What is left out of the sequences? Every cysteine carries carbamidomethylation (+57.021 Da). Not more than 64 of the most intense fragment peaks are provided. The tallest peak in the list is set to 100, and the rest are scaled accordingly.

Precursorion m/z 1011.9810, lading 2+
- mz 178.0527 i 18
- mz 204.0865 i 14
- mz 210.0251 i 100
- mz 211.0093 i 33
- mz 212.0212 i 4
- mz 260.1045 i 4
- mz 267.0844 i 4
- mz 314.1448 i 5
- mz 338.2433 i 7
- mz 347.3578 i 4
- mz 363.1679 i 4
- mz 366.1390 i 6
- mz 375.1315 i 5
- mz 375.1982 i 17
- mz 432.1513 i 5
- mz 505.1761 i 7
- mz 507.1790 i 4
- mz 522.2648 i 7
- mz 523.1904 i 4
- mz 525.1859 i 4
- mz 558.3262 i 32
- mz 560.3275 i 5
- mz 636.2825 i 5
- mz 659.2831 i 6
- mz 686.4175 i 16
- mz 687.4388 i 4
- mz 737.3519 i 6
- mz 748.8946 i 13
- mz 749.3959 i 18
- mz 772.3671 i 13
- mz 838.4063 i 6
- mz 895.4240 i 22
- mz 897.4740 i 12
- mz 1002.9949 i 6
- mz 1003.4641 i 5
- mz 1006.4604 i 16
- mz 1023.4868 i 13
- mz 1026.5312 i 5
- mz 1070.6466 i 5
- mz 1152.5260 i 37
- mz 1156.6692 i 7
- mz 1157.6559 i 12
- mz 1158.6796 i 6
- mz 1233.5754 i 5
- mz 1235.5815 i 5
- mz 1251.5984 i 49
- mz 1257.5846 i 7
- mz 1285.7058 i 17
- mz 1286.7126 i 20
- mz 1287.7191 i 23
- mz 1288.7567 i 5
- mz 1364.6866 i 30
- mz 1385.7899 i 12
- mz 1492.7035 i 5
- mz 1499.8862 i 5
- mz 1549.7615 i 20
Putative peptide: VDMQGQIVEQGTTNFGGNK (very strong, 99%)
Theoretical neutral mass: 2021.9477 Da
Error: -0.1 ppm
Bond coverage: 10 of 18
Protein: Protein hu-li tai shao (hts, Q02645)
Taxon: Drosophila melanogaster
Assignments:
- mz 178.0527 i 18 id unassigned
- mz 204.0865 i 14 id unassigned
- mz 210.0251 i 100 id unassigned
- mz 211.0093 i 33 id unassigned
- mz 212.0212 i 4 id unassigned
- mz 260.1045 i 4 id unassigned
- mz 267.0844 i 4 id unassigned
- mz 314.1448 i 5 id internal QGQ
- mz 338.2433 i 7 id unassigned
- mz 347.3578 i 4 id unassigned
- mz 363.1679 i 4 id internal TNF
- mz 366.1390 i 6 id unassigned
- mz 375.1315 i 5 id internal DMQ
- mz 375.1982 i 17 id y4
- mz 432.1513 i 5 id unassigned
- mz 505.1761 i 7 id unassigned
- mz 507.1790 i 4 id unassigned
- mz 522.2648 i 7 id y5
- mz 523.1904 i 4 id unassigned
- mz 525.1859 i 4 id unassigned
- mz 558.3262 i 32 id unassigned
- mz 560.3275 i 5 id unassigned
- mz 636.2825 i 5 id unassigned
- mz 659.2831 i 6 id b6
- mz 686.4175 i 16 id unassigned
- mz 687.4388 i 4 id unassigned
- mz 737.3519 i 6 id y7
- mz 748.8946 i 13 id unassigned
- mz 749.3959 i 18 id unassigned
- mz 772.3671 i 13 id b7
- mz 838.4063 i 6 id y8
- mz 895.4240 i 22 id y9
- mz 897.4740 i 12 id unassigned
- mz 1002.9949 i 6 id unassigned
- mz 1003.4641 i 5 id precursor-NH3 2+
- mz 1006.4604 i 16 id y10-NH3
- mz 1023.4868 i 13 id y10
- mz 1026.5312 i 5 id unassigned
- mz 1070.6466 i 5 id unassigned
- mz 1152.5260 i 37 id y11
- mz 1156.6692 i 7 id unassigned
- mz 1157.6559 i 12 id unassigned
- mz 1158.6796 i 6 id unassigned
- mz 1233.5754 i 5 id y12-H2O
- mz 1235.5815 i 5 id unassigned
- mz 1251.5984 i 49 id y12
- mz 1257.5846 i 7 id unassigned
- mz 1285.7058 i 17 id unassigned
- mz 1286.7126 i 20 id unassigned
- mz 1287.7191 i 23 id unassigned
- mz 1288.7567 i 5 id unassigned
- mz 1364.6866 i 30 id y13
- mz 1385.7899 i 12 id unassigned
- mz 1492.7035 i 5 id unassigned
- mz 1499.8862 i 5 id unassigned
- mz 1549.7615 i 20 id y15

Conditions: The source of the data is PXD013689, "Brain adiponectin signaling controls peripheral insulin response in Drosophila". organism=Drosophila melanogaster. Co-immunoprecipitation mass spectrometry was used to find endogenous interactors of the Drosophila adiponectin receptor (AdipoR). Myc-tagged AdipoR was pulled down with anti-Myc beads from larvae that express it ubiquitously. Wild-type larvae and larvae expressing an unrelated Myc-tagged seven-pass membrane protein (Smo-myc) served as negative controls, and co-expression with human adiponectin served as a positive control, each in triplicate. The sample: material: whole larvae lysate; extract: anti-Myc immunoprecipitation. Protease used: trypsin. Spectra were acquired on Q Exactive.